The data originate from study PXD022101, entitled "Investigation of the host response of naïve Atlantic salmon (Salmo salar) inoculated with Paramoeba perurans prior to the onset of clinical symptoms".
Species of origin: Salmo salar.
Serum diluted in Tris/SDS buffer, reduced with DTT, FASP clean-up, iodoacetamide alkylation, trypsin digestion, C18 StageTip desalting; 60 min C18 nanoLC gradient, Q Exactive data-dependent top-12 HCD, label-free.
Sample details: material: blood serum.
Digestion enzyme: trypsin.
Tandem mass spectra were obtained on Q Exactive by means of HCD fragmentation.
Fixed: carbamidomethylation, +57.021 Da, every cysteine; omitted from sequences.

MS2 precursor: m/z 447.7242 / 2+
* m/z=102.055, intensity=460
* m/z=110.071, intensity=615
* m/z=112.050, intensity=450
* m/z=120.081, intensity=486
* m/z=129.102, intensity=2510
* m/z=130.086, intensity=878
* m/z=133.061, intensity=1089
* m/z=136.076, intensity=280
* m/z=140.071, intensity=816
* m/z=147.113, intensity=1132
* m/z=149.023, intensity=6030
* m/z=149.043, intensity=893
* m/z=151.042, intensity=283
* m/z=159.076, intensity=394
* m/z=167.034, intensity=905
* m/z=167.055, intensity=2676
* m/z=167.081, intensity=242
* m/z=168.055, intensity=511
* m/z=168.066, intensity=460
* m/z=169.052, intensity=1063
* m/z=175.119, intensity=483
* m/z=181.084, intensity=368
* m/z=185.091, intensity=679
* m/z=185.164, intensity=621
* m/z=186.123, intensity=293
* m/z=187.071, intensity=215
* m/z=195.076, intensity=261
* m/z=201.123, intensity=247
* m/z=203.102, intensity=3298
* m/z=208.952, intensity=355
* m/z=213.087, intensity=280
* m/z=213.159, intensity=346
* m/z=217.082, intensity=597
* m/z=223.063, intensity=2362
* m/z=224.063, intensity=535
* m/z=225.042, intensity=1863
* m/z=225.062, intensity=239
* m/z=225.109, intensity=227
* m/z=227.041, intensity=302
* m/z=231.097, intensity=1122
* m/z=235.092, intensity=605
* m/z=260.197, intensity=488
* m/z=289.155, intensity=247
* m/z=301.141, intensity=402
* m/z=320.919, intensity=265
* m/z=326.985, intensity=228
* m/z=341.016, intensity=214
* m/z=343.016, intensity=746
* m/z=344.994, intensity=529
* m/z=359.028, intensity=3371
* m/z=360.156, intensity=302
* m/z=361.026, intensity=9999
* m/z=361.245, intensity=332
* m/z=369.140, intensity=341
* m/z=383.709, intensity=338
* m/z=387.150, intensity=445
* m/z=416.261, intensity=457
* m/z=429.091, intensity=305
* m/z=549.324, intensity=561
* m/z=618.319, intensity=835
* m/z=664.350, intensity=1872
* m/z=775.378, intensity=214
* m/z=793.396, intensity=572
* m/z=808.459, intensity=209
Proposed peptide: TEDTSTLK
Conf.: confident, 99%
Theoretical neutral mass: 893.4342 Da | Bond coverage: 6 of 7 | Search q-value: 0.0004 | Neutral mass: 893.434 Da
Peak assignments:
mz,ion
102.055,imm(E)
129.102,y1-H2O
130.086,y1-NH3
147.113,y1
203.102,a2
213.087,b2-H2O
231.097,b2
260.197,y2
361.245,y3
549.324,y5
664.350,y6
775.378,y7-H2O
793.396,y7